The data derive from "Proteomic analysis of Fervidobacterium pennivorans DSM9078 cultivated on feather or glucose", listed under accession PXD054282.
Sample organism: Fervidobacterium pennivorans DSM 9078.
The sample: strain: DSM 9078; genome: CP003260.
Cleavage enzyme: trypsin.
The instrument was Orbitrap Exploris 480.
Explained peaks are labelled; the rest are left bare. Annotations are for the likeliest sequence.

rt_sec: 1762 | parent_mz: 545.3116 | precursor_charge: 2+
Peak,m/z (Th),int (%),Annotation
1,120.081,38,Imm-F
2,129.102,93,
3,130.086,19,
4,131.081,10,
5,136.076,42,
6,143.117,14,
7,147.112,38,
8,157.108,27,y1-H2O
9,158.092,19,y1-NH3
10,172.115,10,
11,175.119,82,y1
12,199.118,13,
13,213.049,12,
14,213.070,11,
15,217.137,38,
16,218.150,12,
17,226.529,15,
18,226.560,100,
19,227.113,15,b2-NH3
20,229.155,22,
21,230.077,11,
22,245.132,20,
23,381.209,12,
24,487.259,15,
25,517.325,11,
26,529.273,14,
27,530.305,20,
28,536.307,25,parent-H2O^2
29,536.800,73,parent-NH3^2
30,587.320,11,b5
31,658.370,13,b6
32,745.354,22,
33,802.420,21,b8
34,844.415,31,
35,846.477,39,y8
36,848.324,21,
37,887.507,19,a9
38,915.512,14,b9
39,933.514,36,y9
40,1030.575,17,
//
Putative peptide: RSPFVASGIR (confidence 99%)
PTMs: none
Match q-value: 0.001
Protein match: Serine hydroxymethyltransferase (glyA, H9UAC1)
Position in protein: 350-359
Species: Fervidobacterium pennivorans
Measured neutral mass: 1088.609 Da
Specificity: one end was not made by the enzyme
Order not shown by the fragments: P3-V5, S7-G8